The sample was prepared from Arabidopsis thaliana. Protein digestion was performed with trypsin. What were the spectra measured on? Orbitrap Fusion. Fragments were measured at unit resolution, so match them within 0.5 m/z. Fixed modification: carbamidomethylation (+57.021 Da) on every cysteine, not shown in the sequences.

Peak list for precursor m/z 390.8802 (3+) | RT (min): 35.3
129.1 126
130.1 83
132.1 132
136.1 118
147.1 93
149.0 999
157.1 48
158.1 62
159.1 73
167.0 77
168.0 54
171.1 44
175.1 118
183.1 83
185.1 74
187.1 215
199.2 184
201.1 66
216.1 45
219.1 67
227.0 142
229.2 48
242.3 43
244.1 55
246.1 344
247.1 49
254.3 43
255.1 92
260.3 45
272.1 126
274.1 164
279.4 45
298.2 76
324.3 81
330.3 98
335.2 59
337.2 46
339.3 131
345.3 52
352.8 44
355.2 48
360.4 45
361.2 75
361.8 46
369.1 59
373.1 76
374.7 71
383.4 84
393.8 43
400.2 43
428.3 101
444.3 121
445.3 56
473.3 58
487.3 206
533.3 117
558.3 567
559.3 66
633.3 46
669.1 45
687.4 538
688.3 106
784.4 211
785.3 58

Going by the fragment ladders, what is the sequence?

With a charge of 3+, the precursor at m/z 390.8802 amounts to 1169.619 Da as a neutral molecule.

y ions read from the C-terminal end; the starting point is water plus a proton (19.018):
y1 175.1: +156.1 = R
y2 272.1: +97.0 = P
y3 400.2: +128.1 = K/Q
y4 487.3: +87.1 = S
y5 558.3: +71.0 = A
y6 687.4: +129.1 = E
y7 784.4: +97.0 = P
Remaining mass between the last y ion and MH+: 386.2 = a gap, left open

What the steps support is (386.2 Da)PEAS(K/Q)PR; they leave the rest open.

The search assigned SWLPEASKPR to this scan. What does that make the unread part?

Gap 386.2 -> SWL (386.195)
Peptide mass: 1169.619 Da (calculated).

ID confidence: secure
Fragment annotation: 558.3 y5, 687.4 y6, 246.1 a2, 187.1 y5^3+, 784.4 y7, 487.3 y4, 274.1 b2, 272.1 y2, 175.1 y1, 533.3 y9-18^2+, 688.3 y6 M+1, 255.1 y2-17, 159.1 imm W, 559.3 y5 M+1, 158.1 y1-17, 785.3 y7 M+1, 157.1 y1-18, 400.2 y3